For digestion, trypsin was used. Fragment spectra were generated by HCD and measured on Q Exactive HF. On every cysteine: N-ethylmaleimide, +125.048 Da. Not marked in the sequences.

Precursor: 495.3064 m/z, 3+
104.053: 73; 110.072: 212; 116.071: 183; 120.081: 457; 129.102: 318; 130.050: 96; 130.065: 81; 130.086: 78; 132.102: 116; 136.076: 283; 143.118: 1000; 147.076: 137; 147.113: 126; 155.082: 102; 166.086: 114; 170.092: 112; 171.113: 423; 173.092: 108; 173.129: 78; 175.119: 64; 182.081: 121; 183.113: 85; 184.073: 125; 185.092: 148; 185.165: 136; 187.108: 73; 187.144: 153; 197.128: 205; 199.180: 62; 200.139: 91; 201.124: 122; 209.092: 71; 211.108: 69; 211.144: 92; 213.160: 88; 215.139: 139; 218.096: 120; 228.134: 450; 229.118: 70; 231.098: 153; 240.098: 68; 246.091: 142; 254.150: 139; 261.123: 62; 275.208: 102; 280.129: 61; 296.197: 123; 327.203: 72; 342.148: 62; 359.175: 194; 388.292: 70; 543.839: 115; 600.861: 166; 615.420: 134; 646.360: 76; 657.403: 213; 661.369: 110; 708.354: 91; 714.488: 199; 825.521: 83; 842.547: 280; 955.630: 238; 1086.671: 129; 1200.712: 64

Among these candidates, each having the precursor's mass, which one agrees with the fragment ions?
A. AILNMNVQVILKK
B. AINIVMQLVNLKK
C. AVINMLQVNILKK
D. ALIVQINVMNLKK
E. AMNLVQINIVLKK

C, AVINMLQVNILKK.

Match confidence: firm, 99%
Interpreted peaks: a2 (143.118), b2 (171.113), y1-H2O (129.102), y7 (842.547), y8 (955.630), y11^2+ (657.403), y6 (714.488), internal-INM (359.175), y10^2+ (600.861), y5 (615.420), y9 (1086.671), y1 (147.113), y9^2+ (543.839), y2 (275.208), y7-NH3 (825.521), y1-NH3 (130.086), imm(M) (104.053), internal-VIN (327.203), y3 (388.292), y10 (1200.712)